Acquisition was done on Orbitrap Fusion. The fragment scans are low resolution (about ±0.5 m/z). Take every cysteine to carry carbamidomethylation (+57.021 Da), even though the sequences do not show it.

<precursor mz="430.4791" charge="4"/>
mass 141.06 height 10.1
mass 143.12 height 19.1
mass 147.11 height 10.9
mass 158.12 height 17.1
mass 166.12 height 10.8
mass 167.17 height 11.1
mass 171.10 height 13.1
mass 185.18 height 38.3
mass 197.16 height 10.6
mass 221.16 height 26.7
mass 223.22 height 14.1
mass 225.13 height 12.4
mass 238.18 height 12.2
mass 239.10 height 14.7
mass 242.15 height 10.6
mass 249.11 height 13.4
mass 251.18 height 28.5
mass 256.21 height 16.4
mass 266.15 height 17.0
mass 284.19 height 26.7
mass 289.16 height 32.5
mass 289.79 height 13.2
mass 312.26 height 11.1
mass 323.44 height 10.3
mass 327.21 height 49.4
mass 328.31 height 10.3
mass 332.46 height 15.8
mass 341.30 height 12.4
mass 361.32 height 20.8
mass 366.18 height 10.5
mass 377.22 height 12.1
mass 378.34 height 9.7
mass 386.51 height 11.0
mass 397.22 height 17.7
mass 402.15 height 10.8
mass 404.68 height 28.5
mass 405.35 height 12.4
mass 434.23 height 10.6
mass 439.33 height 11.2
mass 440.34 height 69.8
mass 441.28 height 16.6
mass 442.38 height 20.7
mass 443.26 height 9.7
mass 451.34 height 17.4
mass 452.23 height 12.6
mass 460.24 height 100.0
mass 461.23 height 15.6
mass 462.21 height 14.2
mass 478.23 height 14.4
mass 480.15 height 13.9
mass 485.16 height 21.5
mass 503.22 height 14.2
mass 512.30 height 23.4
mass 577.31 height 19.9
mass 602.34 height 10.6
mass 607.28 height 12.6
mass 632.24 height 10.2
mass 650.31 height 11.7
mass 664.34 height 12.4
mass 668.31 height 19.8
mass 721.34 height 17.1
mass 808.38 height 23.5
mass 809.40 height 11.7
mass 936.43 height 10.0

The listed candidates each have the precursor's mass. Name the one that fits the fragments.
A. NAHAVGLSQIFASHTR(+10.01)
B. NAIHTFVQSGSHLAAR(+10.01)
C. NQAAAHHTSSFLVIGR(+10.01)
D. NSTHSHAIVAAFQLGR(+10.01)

It is B, NAIHTFVQSGSHLAAR(+10.01).

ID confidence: confident
Labelled peaks: 158.12 is a2+; 167.17 is y1-H2O+; 185.18 is y1+; 238.18 is y2-H2O+; 239.10 is y2-NH3+; 256.21 is y2+; 289.16 is y5++; 327.21 is y3+; 361.32 is y7++; 404.68 is y8++; 440.34 is y4+; 441.28 is y4+ 13C; 577.31 is y5+; 664.34 is y6+; 721.34 is y7+; 808.38 is y8+; 809.40 is y8+ 13C; 936.43 is y9+